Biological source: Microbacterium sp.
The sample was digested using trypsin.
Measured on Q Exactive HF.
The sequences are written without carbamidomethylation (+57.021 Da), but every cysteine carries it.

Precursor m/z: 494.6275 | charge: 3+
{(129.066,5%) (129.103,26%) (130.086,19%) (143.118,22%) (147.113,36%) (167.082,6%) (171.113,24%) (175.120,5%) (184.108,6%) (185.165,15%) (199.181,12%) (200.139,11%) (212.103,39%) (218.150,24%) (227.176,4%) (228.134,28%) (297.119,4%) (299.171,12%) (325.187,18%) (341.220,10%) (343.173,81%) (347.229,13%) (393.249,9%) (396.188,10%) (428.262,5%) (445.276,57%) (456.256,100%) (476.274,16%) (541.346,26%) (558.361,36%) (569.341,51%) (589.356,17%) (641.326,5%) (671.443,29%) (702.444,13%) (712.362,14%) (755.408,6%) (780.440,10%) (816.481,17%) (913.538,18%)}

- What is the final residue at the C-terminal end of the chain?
  K, that is, lysine.

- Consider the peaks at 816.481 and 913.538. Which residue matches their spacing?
  The spacing comes out at 97.057. That corresponds to proline (P), residue mass 97.053.

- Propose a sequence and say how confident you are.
  1. RADLIPNLIETVK	0.85
2. RADLLPNLIETVK	0.10

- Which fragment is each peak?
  {"129.103": "y1-H2O", "130.086": "y1-NH3", "147.113": "y1", "184.108": "internal PN-CO", "199.181": "internal LI-CO", "200.139": "internal NL-CO", "212.103": "internal PN", "227.176": "internal LI", "228.134": "internal NL", "325.187": "b6-NH3^2", "341.220": "internal NLI", "343.173": "b3", "347.229": "y3", "428.262": "a4", "456.256": "b4", "476.274": "y4", "541.346": "a5", "569.341": "b5", "589.356": "y5", "702.444": "y6", "780.440": "b7", "816.481": "y7", "913.538": "y8"}
Probable co-eluting peptide: VAVEQGGAVLLGGLAK/3 at m/z 494.63, with b2 171.113, y2 218.150, y5 445.276, y6 558.361, b7 641.326, y7 671.443, b8 712.362